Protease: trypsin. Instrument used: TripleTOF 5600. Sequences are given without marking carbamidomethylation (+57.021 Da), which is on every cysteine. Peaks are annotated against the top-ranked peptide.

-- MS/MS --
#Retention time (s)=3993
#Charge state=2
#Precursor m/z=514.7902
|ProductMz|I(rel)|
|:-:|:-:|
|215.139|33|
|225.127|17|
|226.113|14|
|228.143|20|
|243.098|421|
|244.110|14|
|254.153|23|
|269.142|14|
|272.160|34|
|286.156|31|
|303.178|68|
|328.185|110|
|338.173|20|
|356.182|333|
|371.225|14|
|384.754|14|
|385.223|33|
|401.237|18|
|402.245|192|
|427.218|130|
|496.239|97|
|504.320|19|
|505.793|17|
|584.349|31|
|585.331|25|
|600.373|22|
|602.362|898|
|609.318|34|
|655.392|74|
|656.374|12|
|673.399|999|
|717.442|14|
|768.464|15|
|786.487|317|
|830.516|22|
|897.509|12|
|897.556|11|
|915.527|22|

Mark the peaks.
{"303.178": "y2 +QR", "402.245": "y3 +V", "602.362": "y5 +SL", "673.399": "y6 +A", "786.487": "y7 +L", "915.527": "y8 +E", "243.098": "b2 +[+42.0106]-AE", "356.182": "b3 +L", "427.218": "b4 +A", "385.223": "y3-NH3", "584.349": "y5-H2O", "585.331": "y5-NH3", "655.392": "y6-H2O", "656.374": "y6-NH3", "897.509": "y8-H2O", "338.173": "b3-H2O", "496.239": "b5-H2O", "328.185": "a3", "272.160": "int(LAS)"}

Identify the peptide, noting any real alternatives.
[+42.0106]-AELASLVQR
Confidence: secure

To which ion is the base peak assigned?
You are looking at y6 at m/z 673.399, which corresponds to the last 6 residues (ASLVQR), charge 1+.